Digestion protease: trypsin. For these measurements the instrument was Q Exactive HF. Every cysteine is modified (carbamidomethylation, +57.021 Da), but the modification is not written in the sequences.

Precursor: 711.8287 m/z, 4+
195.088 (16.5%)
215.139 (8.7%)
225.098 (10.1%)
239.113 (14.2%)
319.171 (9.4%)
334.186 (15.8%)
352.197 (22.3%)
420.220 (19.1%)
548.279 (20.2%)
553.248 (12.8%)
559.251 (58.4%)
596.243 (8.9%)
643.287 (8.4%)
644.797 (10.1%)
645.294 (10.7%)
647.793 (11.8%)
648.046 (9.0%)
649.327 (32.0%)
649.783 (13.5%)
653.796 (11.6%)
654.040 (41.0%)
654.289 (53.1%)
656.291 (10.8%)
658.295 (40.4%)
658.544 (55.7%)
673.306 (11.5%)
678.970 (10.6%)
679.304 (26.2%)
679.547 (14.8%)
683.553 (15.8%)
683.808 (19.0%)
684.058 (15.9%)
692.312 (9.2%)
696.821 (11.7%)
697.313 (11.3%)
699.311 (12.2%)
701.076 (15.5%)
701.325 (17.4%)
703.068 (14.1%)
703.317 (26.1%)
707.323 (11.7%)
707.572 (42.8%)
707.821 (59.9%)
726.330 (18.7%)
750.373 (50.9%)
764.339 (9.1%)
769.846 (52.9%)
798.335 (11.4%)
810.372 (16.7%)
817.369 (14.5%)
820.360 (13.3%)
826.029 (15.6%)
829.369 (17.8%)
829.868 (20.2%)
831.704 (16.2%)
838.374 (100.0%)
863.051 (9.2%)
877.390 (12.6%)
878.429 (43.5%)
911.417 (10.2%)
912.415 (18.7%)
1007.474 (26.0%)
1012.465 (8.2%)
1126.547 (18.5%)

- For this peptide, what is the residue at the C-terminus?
  R (arginine).

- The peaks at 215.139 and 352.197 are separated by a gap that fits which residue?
  gap=137.058; residue=histidine (H); residue mass=137.059

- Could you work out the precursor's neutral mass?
  In daltons, 2843.286, from (m/z − 1.00728) × 4.

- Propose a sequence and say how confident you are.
  ITHGQTGDTTR(+0.98)HSYSGHEQTTQTGSR (0.90)

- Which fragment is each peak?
  195.088 is int(HG); 215.139 is b(2)+; 225.098 is int(HS); 239.113 is int(TH); 319.171 is y(3)+; 334.186 is b(3)-H2O+; 352.197 is b(3)+; 420.220 is y(4)+; 548.279 is y(5)+; 559.251 is y(15)+++; 644.797 is y(12)++; 645.294 is y(17)+++; 649.327 is y(6)+; 656.291 is b(18)+++; 658.295 is y(24)++++; 658.544 is y(24)++++ M+1; 683.553 is y(25)++++; 683.808 is y(25)++++ M+1; 684.058 is y(25)++++ M+2; 707.323 is parent-H2O++++; 707.572 is parent-NH3++++; 707.821 is parent-NH3++++ M+1; 726.330 is y(13)++; 750.373 is y(7)+; 769.846 is y(14)++; 810.372 is b(8)+; 829.369 is y(15)-H2O++; 829.868 is y(15)-NH3++; 831.704 is y(23)+++; 838.374 is y(15)++; 877.390 is y(24)+++; 878.429 is y(8)+; 911.417 is b(9)+; 1007.474 is y(9)+; 1012.465 is b(10)+